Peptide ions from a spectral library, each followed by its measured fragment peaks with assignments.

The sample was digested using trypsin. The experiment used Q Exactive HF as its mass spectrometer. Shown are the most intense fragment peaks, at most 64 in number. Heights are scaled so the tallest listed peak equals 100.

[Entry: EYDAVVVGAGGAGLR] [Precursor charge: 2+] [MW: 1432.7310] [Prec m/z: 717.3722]
m/e	relative abundance	ion
120.081	62
127.087	12
129.102	81
130.050	16
130.087	24
136.076	68	Y immonium
147.112	15
148.059	15
155.082	22
156.077	21
157.097	16
159.077	14
159.091	17
169.098	15
169.133	22
171.113	21
173.092	13
173.128	15
175.119	43	y1
183.149	18
185.091	13
185.165	21
187.071	21
187.107	12
189.123	25
197.129	16
199.108	21
201.123	23
203.103	18
226.119	13
226.158	13
227.103	17
229.119	22
231.097	20
244.092	12
247.108	31
262.121	12
265.117	26	a2
272.172	20
275.103	33	b2-H2O
286.141	24	DAV internal
328.192	14
350.135	12	YDA internal
390.129	59	b3-H2O
408.142	34	b3
461.168	24	b4-H2O
479.180	21	b4
530.305	12	y6
578.251	14	b5
601.341	13	y7
641.336	17	y8-NH3
642.327	20
658.364	77	y8
699.341	20
757.433	73	y9
856.501	100	y10
878.451	16
943.431	30
944.418	13
955.571	16	y11
959.462	13
1027.630	13
1145.521	94
1244.599	15
P(correct): 99%

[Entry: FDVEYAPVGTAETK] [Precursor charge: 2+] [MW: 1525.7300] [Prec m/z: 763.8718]
m/e	relative abundance	ion
120.081	89	F immonium
121.152	7
129.102	53	y1-H2O
130.050	14
130.086	12	y1-NH3
136.076	53	Y immonium
141.102	11	AP-CO internal
147.076	9
147.113	23	y1
151.135	7
159.077	14	GT internal
169.098	16	AP internal
169.133	29	PV-CO internal
173.127	12
175.119	21
185.093	11
187.108	24	DV-CO internal
187.142	9
197.128	28	PV internal
201.087	12	AE internal
201.123	17	VE-CO internal
202.083	9
207.113	14
212.103	13
214.155	13
215.101	20	DV internal
215.139	14
216.097	9
217.099	13
218.526	14
226.119	10
229.118	32	VE internal
235.106	41	a2
248.161	19	y2
254.149	11	PVG internal
263.102	93	b2
265.118	13	EY-CO internal
272.171	28
293.113	9	EY internal
337.189	10
344.146	16	DVE internal
355.197	12	PVGT internal
362.171	25	b3
381.147	14
426.232	12	PVGTA internal
448.241	29	y4
555.272	16	PVGTAE internal
606.308	38	y6
677.081	8
705.372	11	y7
784.415	15	y8-H2O
802.429	100	y8
858.398	15
859.393	20
873.463	34	y9
922.391	8
991.498	10
1010.490	13
1036.529	19	y10
1165.566	11	y11
P(correct): 99%

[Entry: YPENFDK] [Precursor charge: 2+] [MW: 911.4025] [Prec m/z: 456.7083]
m/e	relative abundance	ion
120.081	23	F immonium
129.102	41	y1-H2O
130.086	11	y1-NH3
136.076	100	Y immonium
143.118	10
147.044	9
147.113	20	y1
158.092	10
165.054	13
171.113	19
175.119	25
182.081	12
187.108	9
199.071	6
199.108	6
215.904	5
215.923	13
226.119	7
226.153	6
227.103	16
262.141	9	y2
270.181	14
274.187	7
293.501	5
341.145	10	PEN internal
374.131	8
385.220	16
426.271	7
443.518	5
486.262	7
501.460	6
514.264	10
523.250	12	y4
583.284	12
589.299	8
652.295	8	y5
702.344	17
730.336	11
749.344	7	y6
P(correct): 99%